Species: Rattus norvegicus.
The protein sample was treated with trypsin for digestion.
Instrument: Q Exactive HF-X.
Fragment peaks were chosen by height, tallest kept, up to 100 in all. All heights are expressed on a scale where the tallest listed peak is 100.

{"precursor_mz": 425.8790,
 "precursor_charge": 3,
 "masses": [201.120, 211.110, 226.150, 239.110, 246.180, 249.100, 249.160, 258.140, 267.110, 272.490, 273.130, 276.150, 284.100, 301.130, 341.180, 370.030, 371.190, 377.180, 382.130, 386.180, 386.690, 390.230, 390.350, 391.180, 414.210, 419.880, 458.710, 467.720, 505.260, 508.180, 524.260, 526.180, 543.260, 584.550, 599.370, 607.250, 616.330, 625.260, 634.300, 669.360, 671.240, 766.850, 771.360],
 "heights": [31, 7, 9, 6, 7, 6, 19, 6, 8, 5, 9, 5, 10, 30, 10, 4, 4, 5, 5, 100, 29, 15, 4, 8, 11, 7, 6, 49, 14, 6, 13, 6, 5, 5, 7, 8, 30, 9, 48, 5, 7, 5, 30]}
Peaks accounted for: 246.180 (y2+ +VK), 390.230 (y4+ +GS), 634.300 (y6+ +ED), 467.720 (y8++ +YH), 524.260 (y9++ +L), 505.260 (b4+), 771.360 (b6+ +HE), 386.180 (b6++), 458.710 (y8-H2O++), 211.110 (b2-H2O+), 377.180 (b6-H2O++), 201.120 (a2+), 419.880 (p-H2O+++), 382.130 (int HED), 414.210 (int LYH)
Best match: EVLYHEDGSVK
Confidence in the match: 99%
Next best: none close
Mass error: +0.7 ppm
Bond coverage: 7 of 10
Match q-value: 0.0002
Protein match: Electron transfer flavoprotein-ubiquinone oxidoreductase, mitochondrial (Etfdh, Q6UPE1)
Neutral mass: 1274.615 Da
Residues whose order the peaks leave open: E1-V2, G8-S9, V10-K11